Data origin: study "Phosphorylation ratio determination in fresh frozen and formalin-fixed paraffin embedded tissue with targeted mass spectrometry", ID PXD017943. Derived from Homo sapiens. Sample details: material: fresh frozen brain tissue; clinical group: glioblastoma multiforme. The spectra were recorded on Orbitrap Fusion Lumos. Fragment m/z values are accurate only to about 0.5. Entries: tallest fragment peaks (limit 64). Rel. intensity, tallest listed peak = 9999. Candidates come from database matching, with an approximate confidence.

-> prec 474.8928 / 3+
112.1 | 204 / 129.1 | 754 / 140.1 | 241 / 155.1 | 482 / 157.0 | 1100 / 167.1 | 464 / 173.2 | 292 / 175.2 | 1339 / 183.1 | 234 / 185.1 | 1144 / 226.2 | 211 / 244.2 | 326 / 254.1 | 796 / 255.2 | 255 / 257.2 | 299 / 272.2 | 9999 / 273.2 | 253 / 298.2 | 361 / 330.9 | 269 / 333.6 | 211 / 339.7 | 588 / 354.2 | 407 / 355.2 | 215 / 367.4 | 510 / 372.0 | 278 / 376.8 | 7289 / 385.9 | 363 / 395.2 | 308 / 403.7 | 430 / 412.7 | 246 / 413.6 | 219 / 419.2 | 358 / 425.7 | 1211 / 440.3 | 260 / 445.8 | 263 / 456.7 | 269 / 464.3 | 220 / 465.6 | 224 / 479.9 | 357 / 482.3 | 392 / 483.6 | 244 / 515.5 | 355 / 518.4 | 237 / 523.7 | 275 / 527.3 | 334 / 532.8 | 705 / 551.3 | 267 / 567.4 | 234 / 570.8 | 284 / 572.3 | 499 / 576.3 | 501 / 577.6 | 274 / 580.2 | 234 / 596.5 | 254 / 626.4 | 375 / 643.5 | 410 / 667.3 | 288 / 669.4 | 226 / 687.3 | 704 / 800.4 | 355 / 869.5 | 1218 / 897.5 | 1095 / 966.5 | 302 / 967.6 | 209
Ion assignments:
a2 or y1-18: 157.0
b2-18: 167.1
y1: 175.2
b2: 185.1
y2: 272.2
y8^2: 479.9
b5-98: 482.3
y10-98^2: 570.8
b5: 580.2
y5: 643.5
b6: 667.3
Rank 1: SPS(+79.97)IDSIQKDPR (confidence 65%); else S(+79.97)PSIDSIQKDPR (confidence 20%); else SPSIDS(+79.97)IQKDPR (confidence 10%)
Too few site-determining ions to place the modification firmly.
Measured neutral mass: 1421.657 Da